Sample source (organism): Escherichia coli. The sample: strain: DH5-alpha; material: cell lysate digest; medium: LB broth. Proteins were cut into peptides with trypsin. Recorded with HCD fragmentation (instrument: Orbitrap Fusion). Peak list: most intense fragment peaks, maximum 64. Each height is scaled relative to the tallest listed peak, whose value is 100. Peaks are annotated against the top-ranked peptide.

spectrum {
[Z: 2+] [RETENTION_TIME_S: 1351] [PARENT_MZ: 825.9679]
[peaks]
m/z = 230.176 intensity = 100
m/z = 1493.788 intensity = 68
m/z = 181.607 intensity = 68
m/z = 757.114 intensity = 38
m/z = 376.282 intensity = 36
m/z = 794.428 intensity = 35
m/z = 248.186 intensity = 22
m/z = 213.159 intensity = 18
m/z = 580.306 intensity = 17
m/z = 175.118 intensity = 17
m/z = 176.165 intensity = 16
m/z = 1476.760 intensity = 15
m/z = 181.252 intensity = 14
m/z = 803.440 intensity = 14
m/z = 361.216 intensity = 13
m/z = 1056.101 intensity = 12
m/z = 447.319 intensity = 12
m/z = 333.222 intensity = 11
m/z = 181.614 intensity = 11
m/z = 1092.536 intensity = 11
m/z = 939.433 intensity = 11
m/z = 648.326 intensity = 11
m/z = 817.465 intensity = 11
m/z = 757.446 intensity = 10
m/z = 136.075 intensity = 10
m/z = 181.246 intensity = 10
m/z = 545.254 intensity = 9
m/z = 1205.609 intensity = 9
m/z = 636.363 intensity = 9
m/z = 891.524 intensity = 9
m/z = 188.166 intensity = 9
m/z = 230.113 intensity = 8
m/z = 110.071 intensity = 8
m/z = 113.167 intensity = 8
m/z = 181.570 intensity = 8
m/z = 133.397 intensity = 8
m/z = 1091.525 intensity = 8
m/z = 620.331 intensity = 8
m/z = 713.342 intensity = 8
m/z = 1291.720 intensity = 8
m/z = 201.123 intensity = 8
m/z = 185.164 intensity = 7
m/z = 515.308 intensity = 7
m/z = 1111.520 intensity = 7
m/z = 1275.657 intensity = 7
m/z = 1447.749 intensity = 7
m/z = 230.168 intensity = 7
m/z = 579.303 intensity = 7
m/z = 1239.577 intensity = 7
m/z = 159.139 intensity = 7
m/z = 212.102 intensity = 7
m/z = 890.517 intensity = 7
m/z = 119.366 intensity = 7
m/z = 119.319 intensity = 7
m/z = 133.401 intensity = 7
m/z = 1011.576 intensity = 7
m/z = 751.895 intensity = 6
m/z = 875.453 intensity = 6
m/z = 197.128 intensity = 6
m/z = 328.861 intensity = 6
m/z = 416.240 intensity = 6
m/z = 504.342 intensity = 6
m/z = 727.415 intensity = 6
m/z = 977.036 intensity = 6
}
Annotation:
mz,ion
376.282,y(1) +K[+229.1629]
447.319,y(2) +A
890.517,y(6)
361.216,b(1) +[+229.1629]-M
648.326,b(4) +GTE
875.453,b(6) +LN
1091.525,b(8) +SE
1275.657,b(10) +LA
333.222,a(1)
620.331,a(4)
817.465,prec-NH3++
Best match: [+229.1629]-MGTELNSELAK[+229.1629] (85%)
Mods: a TMT 6/10/11-plex tag on the N-terminus and a TMT 6/10/11-plex tag on K11 | Elemental formula: C65[13C]8H125N15[15N]2O23S | Monoisotopic mass: 1649.9064 Da | Backbone bonds with an ion: 7 of 10 | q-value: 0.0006 | From protein: Periplasmic serine endoprotease DegP (degP, P0C0V1) | Residues: 294-304 | Taxon: Escherichia coli | Measured neutral mass: 1649.921 Da | Specificity: one end was not made by the enzyme | Order taken from the database: G2-E4, S7-E8